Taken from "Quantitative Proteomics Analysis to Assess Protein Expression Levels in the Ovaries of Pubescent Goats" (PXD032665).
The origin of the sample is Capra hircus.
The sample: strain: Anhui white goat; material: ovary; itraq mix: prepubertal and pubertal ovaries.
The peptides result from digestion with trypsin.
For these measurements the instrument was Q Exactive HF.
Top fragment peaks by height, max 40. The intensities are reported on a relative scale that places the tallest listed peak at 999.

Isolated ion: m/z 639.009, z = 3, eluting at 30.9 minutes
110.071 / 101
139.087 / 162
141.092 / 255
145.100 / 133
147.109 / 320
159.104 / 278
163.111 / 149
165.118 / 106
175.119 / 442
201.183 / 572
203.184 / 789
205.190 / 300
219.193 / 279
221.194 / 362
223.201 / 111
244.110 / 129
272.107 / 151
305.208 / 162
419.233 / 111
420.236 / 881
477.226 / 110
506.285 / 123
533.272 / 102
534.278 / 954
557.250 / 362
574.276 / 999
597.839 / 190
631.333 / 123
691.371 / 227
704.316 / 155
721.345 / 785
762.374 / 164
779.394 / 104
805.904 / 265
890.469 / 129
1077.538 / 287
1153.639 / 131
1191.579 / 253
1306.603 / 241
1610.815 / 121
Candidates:
1. (itraq8)-DNPMK(itraq8)FPC(pam)QR (confidence 75%)
Observed mass: 1914.005 Da
Peak identities:
175.119 y1
477.226 y3
574.276 y4
721.345 y5
1153.639 y6
691.371 y8++
420.236 b1
534.278 b2
631.333 b3
762.374 b4
597.839 b5++
557.250 y4-NH3
704.316 y5-NH3
506.285 a2
244.110 int PC(pam)-CO
272.107 int PC(pam)